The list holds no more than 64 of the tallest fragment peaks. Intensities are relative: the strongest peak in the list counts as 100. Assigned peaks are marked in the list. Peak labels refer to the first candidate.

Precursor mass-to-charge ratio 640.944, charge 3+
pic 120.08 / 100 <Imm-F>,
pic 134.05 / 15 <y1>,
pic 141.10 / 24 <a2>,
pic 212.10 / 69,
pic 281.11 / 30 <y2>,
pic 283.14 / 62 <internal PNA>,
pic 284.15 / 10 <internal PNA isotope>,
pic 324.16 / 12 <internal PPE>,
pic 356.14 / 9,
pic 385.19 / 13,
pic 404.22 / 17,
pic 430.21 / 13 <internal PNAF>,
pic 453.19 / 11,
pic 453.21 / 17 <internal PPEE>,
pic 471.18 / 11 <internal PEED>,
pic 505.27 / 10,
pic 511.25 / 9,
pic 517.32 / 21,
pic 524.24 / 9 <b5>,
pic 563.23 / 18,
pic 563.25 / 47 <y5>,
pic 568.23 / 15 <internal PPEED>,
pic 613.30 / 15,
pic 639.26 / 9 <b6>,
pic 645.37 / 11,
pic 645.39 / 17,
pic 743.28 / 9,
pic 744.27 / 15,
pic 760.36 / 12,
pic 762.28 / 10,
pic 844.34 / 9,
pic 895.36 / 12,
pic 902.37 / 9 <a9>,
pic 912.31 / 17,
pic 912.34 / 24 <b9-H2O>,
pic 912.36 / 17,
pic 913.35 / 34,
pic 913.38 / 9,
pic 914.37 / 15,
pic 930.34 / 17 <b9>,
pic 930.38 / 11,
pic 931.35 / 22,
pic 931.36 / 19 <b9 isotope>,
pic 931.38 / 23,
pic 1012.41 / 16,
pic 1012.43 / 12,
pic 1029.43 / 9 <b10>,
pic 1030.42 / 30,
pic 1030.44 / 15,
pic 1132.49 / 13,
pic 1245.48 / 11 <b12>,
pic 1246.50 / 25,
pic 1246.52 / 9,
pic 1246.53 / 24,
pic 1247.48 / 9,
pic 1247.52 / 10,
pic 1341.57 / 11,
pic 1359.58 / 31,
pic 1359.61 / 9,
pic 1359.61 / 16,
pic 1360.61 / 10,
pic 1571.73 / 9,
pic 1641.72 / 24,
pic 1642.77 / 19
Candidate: APPEEDCTSVTDLPNAFD [highly likely, 90%]
Theoretical neutral mass: 1919.8095 Da; Intensity explained: 39%; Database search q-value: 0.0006; Protein match: CD44 antigen (CD44, P16070); Protein positions: 123-140; Species: Homo sapiens

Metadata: This one is from Homo sapiens. Sample conditions: run type: fraction series; strain: IHW09060; material: HLA-homozygous B lymphoblastoid cells; medium: RPMI with 15% fetal bovine serum and sodium pyruvate; extract: HLA-DQ-bound peptides (SPVL3 antibody affinity eluate); fraction: RP-HPLC fraction 24. Enzyme field: none; sample not digested. Spectrometer: TripleTOF 5600.